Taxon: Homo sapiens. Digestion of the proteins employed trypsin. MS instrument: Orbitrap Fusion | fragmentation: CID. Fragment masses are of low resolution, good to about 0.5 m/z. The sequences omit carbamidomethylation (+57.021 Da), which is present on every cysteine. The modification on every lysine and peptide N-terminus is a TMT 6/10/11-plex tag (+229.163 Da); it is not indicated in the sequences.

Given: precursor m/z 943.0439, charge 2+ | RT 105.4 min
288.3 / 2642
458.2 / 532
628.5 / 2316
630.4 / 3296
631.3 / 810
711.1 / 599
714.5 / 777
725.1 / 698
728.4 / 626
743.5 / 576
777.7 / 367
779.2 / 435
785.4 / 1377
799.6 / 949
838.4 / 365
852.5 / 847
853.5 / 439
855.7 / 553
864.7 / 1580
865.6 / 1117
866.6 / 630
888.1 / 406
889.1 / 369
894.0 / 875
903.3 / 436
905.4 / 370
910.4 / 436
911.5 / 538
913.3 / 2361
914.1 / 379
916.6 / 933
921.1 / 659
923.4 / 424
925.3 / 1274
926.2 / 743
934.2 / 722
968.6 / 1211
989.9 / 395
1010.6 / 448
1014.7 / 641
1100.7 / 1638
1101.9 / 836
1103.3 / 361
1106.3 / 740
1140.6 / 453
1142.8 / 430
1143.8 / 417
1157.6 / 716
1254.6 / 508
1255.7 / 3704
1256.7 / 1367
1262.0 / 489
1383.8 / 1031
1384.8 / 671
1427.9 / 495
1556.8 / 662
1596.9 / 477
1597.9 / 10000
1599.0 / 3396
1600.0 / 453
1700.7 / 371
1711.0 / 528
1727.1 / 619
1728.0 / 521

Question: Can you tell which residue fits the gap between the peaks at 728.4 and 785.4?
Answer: gap=57.0; residue=glycine (G); residue mass=57.0

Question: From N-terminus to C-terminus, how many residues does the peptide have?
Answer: 13 amino acid residues.

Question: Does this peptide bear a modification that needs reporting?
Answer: No, there is none to report.

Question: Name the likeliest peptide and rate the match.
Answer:
- VEGDLKGPEVDIR (confidence 99%)

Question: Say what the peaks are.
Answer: 288.3 (y2); 458.2 (b2); 628.5 (y9²⁺); 630.4 (b4); 714.5 (y11²⁺); 728.4 (y6); 743.5 (b5); 785.4 (y7); 799.6 (b11²⁺); 934.2 (prec-H2O²⁺); 1100.7 (b6); 1101.9 (b6 M+1); 1140.6 (b7-NH3); 1142.8 (y8); 1255.7 (y9); 1256.7 (y9 M+1); 1383.8 (b9); 1384.8 (b9 M+1); 1427.9 (y11); 1556.8 (y12); 1597.9 (b11); 1599.0 (b11 M+1); 1711.0 (b12)

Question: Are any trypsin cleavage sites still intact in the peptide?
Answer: Missed sites: 1, after K6.